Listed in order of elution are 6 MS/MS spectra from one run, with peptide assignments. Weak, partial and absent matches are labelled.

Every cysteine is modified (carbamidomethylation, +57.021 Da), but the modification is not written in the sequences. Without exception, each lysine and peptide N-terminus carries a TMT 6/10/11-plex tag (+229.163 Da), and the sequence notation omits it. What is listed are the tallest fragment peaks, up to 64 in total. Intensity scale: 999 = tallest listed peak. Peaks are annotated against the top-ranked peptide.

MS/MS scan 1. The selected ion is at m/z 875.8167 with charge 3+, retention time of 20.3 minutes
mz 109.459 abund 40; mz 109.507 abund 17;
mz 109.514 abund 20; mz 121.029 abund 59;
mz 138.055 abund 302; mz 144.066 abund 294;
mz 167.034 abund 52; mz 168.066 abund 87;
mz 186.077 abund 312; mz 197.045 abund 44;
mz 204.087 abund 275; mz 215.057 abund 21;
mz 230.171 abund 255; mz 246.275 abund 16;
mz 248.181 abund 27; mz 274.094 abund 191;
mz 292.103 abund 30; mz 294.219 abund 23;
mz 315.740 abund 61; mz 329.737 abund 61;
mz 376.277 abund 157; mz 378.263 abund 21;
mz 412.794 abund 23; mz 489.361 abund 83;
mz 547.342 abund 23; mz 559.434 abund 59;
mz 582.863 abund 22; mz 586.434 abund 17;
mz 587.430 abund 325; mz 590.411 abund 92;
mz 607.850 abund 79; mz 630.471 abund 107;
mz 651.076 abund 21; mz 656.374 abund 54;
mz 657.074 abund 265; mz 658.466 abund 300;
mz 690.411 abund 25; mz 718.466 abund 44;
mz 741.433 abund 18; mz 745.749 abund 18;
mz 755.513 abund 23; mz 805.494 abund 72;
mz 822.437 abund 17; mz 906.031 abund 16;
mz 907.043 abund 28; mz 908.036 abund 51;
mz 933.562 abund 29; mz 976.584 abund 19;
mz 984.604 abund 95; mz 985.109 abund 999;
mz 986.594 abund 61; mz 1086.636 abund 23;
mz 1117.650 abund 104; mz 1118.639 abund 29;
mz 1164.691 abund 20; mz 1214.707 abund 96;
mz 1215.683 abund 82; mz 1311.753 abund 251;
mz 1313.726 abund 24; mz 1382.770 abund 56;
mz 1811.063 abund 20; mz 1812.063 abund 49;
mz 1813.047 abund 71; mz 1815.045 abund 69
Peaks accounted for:
- HexNAc fragment, 138.055
- HexNAc fragment, 144.066
- HexNAc-2H2O, 168.066
- HexNAc-H2O, 186.077
- HexNAc, 204.087
- intact tag, 230.171
- NeuAc-H2O, 274.094
- NeuAc, 292.103
- b1(2+), 294.219
- b2(2+), 329.737
- y1, 376.277
- b3(2+), 378.263
- y2, 489.361
- b7(2+), 547.342
- a1, 559.434
- b8(2+), 582.863
- b1, 587.430
- y3, 590.411
- y10(2+), 607.850
- a2, 630.471
- y11(2+), 656.374
- Y0(3+), 657.074
- b2, 658.466
- b10(2+), 690.411
- y4, 718.466
- b3, 755.513
- y5, 805.494
- y7, 933.562
- Y0(2+), 985.109
- Y1(2+), 1086.636
- y9, 1117.650
- y10, 1214.707
- y11, 1311.753
- y12, 1382.770
Sequence: KAPPPSGASQTIK + O-linked sugar of composition HexNAc1Hex1NeuAc1 (+656.228 Da) (site open), 0.90

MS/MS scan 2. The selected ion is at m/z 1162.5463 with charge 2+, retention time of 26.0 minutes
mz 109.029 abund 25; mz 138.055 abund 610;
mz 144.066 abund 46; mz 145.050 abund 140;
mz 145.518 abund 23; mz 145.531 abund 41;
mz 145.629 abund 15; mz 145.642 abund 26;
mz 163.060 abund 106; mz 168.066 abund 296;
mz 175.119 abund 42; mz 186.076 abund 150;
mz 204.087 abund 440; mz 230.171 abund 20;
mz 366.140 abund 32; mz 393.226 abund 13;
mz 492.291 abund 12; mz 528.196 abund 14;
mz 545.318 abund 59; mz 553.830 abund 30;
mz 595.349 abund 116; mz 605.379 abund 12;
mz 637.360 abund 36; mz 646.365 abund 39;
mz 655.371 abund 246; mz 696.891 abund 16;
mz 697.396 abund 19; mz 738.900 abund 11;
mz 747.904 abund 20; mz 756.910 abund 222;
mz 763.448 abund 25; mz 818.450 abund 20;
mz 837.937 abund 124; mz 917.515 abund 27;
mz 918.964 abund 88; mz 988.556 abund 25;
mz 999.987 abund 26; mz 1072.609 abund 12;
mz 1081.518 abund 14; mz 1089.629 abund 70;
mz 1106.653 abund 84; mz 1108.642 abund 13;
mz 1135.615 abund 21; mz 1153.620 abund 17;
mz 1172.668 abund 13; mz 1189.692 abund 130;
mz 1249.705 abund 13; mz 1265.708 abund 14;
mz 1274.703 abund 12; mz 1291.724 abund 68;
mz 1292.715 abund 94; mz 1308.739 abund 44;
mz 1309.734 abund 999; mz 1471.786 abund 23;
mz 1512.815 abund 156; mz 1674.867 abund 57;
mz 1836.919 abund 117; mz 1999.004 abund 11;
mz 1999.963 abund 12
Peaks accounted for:
- HexNAc fragment, 138.055
- HexNAc fragment, 144.066
- HexNAc-2H2O, 168.066
- y1, 175.119
- HexNAc-H2O, 186.076
- HexNAc, 204.087
- intact tag, 230.171
- HexHexNAc, 366.140
- y3, 393.226
- y4, 492.291
- Hex2HexNAc, 528.196
- Y0(2+), 553.830
- y5, 605.379
- Y1(2+), 655.371
- Y2(2+), 756.910
- y7, 763.448
- Y3(2+), 837.937
- Y4(2+), 918.964
- Y5(2+), 999.987
- Y0, 1106.653
- Y1, 1309.734
- Y2, 1512.815
- Y3, 1674.867
- Y4, 1836.919
Sequence: N(HexNAc2Hex5)GTLVAFR via the M+1 peak, 0.90

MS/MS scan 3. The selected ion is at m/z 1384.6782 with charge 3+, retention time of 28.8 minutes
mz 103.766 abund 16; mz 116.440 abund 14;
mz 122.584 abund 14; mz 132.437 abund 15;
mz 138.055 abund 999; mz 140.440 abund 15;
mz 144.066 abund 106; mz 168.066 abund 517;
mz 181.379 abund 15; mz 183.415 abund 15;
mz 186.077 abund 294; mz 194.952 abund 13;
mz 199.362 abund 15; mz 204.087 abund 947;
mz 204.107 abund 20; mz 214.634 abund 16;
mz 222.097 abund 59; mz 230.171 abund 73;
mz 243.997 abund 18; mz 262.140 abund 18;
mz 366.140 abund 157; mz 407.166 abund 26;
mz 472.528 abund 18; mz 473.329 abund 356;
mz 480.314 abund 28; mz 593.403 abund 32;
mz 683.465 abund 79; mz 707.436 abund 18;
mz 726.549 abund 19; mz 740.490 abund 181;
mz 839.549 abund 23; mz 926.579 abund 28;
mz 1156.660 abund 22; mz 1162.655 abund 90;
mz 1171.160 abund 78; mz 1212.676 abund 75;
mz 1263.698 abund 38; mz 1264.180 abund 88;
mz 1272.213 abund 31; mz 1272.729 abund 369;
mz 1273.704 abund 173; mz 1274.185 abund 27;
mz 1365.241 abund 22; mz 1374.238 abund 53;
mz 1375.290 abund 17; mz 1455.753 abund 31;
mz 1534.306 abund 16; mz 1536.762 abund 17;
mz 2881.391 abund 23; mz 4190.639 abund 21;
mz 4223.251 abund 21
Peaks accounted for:
- HexNAc fragment, 138.055
- HexNAc fragment, 144.066
- HexNAc-2H2O, 168.066
- HexNAc-H2O, 186.077
- HexNAc, 204.087
- intact tag, 230.171
- HexHexNAc, 366.140
- y2, 473.329
- b2, 480.314
- b3, 593.403
- y4, 683.465
- b4, 707.436
- y5, 740.490
- y6, 839.549
- y7, 926.579
- y9, 1156.660
- Y0(2+), 1171.160
- Y1(2+), 1272.729
- Y2(2+), 1374.238
Sequence: LHINHNNLTESVGPLPK carrying about 1810 Da of N-glycan of unsettled composition, taking the precursor as the M+1 isotope peak, 0.90

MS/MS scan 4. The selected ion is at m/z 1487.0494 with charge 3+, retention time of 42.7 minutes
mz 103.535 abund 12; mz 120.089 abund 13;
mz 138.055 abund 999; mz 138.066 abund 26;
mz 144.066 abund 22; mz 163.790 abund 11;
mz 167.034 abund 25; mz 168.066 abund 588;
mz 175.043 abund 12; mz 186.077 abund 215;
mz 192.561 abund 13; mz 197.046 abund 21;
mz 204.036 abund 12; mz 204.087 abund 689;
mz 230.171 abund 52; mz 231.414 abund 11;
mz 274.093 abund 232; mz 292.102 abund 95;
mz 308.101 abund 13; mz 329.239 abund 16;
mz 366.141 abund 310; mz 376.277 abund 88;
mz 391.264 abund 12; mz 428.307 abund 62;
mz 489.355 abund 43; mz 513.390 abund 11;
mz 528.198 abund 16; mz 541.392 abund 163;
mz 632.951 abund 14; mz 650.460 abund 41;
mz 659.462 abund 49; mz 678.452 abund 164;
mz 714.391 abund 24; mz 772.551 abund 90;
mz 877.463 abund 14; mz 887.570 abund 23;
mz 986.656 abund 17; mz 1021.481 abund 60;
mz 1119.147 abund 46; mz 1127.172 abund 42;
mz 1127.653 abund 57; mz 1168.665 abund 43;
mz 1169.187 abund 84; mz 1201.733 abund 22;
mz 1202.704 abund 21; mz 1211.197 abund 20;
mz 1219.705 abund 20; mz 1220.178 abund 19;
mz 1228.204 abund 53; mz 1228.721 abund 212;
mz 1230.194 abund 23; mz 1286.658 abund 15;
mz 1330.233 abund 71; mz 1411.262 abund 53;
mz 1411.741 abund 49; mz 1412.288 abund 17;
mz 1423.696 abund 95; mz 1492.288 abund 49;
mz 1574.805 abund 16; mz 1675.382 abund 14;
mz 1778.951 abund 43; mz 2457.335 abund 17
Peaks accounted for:
- HexNAc fragment, 138.055
- HexNAc fragment, 144.066
- HexNAc-2H2O, 168.066
- HexNAc-H2O, 186.077
- HexNAc, 204.087
- intact tag, 230.171
- NeuAc-H2O, 274.093
- NeuAc, 292.102
- b1, 329.239
- HexHexNAc, 366.141
- y1, 376.277
- b2, 428.307
- y2, 489.355
- a3, 513.390
- Hex2HexNAc, 528.198
- b3, 541.392
- a4, 650.460
- y4, 659.462
- b4, 678.452
- y5, 772.551
- y6, 887.570
- y7, 986.656
- Y0(2+), 1127.172
- y9, 1201.733
- Y1(2+), 1228.721
- Y2(2+), 1330.233
- Y3(2+), 1411.262
- Y4(2+), 1492.288
Sequence: VVLHPN(HexNAc4Hex5NeuAc2)YSQVDIGLIK via the M+1 peak, 0.90

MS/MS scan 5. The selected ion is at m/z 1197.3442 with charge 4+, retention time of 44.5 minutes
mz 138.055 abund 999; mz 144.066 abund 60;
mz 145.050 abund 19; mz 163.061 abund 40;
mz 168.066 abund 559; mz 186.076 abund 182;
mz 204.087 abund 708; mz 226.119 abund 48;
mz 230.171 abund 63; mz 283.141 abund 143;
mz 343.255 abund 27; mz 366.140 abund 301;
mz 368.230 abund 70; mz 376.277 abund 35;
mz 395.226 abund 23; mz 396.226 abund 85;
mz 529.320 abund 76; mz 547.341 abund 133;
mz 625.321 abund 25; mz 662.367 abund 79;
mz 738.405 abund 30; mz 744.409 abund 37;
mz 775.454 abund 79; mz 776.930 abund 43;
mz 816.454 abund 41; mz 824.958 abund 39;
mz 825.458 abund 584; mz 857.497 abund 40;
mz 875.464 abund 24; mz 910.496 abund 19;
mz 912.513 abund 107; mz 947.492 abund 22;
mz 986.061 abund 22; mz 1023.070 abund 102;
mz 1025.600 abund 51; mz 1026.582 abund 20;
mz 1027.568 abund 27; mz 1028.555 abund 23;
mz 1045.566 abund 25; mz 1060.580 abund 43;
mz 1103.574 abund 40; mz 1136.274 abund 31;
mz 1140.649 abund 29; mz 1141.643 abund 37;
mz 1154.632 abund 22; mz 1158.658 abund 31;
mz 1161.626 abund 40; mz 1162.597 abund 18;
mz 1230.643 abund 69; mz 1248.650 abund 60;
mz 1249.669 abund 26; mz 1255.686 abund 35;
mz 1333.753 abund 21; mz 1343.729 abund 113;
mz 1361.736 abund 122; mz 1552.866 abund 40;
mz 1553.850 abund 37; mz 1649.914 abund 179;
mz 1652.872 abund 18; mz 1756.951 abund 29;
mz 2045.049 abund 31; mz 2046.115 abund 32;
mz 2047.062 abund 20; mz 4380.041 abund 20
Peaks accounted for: -
Sequence: unidentified

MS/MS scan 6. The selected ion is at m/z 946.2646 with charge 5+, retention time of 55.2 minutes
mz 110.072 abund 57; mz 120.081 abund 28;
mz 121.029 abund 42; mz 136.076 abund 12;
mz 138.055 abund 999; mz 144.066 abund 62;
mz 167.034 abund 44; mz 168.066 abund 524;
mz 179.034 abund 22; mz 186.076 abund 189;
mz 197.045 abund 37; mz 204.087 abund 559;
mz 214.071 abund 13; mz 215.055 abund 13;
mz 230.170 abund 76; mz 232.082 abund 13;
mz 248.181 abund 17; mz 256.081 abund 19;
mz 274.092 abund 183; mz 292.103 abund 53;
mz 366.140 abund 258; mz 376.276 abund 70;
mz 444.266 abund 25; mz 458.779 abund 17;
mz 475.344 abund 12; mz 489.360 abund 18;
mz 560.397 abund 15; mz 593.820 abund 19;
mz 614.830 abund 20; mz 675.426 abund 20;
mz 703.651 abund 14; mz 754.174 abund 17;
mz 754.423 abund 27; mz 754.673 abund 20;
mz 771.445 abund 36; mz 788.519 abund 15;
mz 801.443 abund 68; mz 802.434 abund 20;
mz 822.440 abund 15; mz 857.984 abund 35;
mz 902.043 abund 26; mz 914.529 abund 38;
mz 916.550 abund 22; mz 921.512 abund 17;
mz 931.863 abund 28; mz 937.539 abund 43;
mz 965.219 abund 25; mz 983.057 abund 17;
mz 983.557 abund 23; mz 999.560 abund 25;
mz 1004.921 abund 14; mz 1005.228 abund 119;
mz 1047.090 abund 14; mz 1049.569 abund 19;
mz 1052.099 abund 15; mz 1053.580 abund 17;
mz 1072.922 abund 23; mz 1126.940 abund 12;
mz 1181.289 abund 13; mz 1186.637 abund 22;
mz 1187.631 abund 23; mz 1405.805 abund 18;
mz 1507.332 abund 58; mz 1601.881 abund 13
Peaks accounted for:
- immonium H, 110.072
- HexNAc fragment, 138.055
- HexNAc fragment, 144.066
- HexNAc-2H2O, 168.066
- HexNAc-H2O, 186.076
- HexNAc, 204.087
- intact tag, 230.170
- HexHexNAc, 366.140
- y1, 376.276
- b2, 444.266
- b4(2+), 458.779
- Y1(4+), 754.174
- Y1(4+) 13C, 754.423
- Y1(4+) 13C2, 754.673
- b10(2+), 801.443
- b11(2+), 857.984
- b12(2+), 914.529
- b4, 916.550
- Y0(3+), 937.539
- b13(2+), 983.057
- y6, 983.557
- Y1(3+), 1005.228
- b14(2+), 1047.090
- Y2(3+), 1072.922
- Y3(3+), 1126.940
- Y0(2+), 1405.805
- Y1(2+), 1507.332
- b10, 1601.881
Sequence: VDKDLQSLEDILHQVENK, glycosylated (about 1915 Da of glycan, composition uncertain), taking the precursor as the M+2 isotope peak, 0.90

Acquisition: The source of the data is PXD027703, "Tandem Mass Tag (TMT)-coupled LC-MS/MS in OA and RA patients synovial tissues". This one is from Homo sapiens. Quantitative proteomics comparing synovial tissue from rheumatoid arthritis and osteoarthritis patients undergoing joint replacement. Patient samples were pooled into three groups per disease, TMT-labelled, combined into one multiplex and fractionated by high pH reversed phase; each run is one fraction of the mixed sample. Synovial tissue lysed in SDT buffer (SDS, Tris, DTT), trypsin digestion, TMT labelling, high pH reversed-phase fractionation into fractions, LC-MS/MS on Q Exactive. Recorded for this sample: run type: fraction series; material: synovial tissue; mixed groups: rheumatoid arthritis pools and osteoarthritis pools; extract: high pH reversed-phase peptide fraction. Proteins were subjected to digestion with trypsin. Instrument: Q Exactive (fragmentation by HCD).